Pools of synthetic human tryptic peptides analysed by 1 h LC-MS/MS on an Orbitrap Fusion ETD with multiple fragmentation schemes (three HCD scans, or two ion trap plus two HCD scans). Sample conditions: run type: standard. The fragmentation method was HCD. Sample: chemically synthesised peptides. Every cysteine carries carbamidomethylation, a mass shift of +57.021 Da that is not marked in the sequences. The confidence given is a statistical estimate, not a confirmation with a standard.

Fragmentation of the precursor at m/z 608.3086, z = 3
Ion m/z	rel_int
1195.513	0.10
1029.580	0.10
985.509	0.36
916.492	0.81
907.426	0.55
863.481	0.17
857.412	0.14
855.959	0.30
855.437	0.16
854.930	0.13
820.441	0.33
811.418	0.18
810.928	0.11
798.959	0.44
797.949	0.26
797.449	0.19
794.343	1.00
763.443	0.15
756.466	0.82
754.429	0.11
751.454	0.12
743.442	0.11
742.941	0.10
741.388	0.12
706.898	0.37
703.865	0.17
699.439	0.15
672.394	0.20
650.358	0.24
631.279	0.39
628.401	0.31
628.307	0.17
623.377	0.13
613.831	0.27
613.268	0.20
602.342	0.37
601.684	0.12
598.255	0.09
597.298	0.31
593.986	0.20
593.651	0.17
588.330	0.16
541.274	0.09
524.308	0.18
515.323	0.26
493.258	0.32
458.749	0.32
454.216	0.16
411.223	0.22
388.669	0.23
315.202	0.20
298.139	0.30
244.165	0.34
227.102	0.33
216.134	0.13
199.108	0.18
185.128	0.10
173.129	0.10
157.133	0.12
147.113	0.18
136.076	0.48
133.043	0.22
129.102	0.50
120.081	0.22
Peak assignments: y(1) +K (147.113); y(2) +P (244.165); y(3) +A (315.202); y(5) +SL (515.323); y(6) +I (628.401); y(7) +A (699.439); y(8) +G (756.466); y(9) +C (916.492); y(9)^2+ (458.749); y(10) +L (1029.580); b(6) (631.279); b(7) +Y (794.343); b(8) +L (907.426); b(8)^2+ (454.216); b(11) +CGA (1195.513); b(11)^2+ (598.255); y(1)-H2O (129.102); b(6)-H2O (613.268); b(7)-H2O^2+ (388.669); internal AI-CO (157.133); internal AI (185.128); imm(C(cam)) (133.043); imm(Y) (136.076)
Suggested sequence: RNDSGTYLCGAISLAPK (almost certain)
Mods: only the fixed ones
Elemental formula: C77H127N23O26S
Monoisotopic mass: 1821.9043 Da
Precursor mass error: -0.2 ppm
Backbone bonds with an ion: 10 of 16
Neutral mass: 1821.904 Da
Order taken from the database: R1-T6, S13-L14